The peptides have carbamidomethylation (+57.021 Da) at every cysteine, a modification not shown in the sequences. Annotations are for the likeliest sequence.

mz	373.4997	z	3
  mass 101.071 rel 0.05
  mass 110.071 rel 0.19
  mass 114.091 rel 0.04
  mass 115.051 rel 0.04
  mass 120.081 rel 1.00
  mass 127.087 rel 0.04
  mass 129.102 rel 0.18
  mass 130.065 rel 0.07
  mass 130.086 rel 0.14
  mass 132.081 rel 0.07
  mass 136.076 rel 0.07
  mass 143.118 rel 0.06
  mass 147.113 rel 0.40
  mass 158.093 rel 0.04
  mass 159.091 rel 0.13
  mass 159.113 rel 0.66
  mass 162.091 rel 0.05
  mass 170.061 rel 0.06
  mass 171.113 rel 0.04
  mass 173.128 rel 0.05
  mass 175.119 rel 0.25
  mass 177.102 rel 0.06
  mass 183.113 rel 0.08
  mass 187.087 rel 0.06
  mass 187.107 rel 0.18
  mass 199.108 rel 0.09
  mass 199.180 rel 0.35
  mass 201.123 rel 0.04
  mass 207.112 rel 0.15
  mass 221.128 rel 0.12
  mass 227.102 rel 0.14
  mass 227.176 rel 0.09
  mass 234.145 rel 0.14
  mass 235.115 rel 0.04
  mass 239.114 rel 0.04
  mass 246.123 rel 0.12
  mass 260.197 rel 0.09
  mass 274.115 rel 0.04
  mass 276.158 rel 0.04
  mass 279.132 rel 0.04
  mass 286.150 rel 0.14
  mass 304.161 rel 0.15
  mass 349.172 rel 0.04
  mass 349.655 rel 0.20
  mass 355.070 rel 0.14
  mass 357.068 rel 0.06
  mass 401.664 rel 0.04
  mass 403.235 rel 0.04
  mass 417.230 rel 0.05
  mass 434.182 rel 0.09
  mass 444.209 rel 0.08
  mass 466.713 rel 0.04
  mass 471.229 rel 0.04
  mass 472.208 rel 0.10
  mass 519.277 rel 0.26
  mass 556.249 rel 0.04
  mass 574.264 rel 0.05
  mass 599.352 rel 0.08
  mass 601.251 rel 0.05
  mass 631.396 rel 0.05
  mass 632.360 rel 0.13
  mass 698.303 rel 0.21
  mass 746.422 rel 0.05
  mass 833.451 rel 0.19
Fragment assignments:
m/z 175.119: y(1)
m/z 472.208: y(3)
m/z 601.251: y(4)
m/z 698.303: y(5)
m/z 349.655: y(5)++
m/z 158.093: y(1)-NH3
m/z 434.182: y(6)-NH3++
m/z 207.112: a(2)
m/z 110.071: H immonium
m/z 120.081: F immonium
m/z 159.091: W immonium
Putative IDs:
1. FSWPEHCR: strong, 95%
Modified residues: only the fixed ones; Elemental formula: C50H67N15O13S; Precursor mass error: +0.8 ppm; Backbone bonds with an ion: 4 of 7; Precursor neutral mass: 1117.477 Da

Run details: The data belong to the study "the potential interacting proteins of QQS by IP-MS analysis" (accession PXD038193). Sample species: Arabidopsis thaliana. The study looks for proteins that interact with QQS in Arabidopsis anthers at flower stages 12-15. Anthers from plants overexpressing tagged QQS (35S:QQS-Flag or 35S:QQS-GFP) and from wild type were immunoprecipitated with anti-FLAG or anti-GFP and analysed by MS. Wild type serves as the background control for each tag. The sample: material: anthers; time: flower stage 12-15; genotype: QQS overexpression (35S:QQS-Flag); extract: anti-FLAG immunoprecipitation. The peptides result from digestion with trypsin. Peptides were fragmented with HCD and the spectra were recorded on LTQ.